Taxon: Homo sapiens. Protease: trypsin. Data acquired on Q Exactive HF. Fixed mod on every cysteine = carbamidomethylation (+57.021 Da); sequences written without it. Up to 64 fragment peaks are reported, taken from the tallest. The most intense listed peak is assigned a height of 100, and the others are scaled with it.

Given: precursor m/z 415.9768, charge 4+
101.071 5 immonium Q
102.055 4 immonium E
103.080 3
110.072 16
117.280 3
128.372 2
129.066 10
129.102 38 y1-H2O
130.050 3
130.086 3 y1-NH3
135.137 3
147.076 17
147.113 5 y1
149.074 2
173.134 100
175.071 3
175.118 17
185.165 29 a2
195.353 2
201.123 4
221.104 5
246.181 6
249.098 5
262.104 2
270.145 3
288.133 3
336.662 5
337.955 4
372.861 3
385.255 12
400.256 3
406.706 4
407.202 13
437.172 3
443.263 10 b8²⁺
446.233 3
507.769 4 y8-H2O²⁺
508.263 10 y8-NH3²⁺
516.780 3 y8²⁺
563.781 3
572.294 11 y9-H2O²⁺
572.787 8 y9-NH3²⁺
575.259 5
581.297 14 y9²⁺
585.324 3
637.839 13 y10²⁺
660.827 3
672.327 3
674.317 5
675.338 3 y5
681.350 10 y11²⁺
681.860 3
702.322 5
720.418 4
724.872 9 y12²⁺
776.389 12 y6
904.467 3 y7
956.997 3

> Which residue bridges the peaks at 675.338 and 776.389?
Gap 101.051: threonine (T), residue mass 101.048.

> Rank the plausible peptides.
1. VISSIEQKTERNEK, almost certain, 99%

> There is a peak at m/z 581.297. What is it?
m/z 581.297 is identified as y9²⁺, representing the last 9 residues (EQKTERNEK), charge 2+.

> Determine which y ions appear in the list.
y1, y5, y6, y7, y8, y9, y10, y11 and y12.

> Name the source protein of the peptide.
14-3-3 protein beta/alpha (YWHAB, P31946), residues 63 to 76.

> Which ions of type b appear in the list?
b8.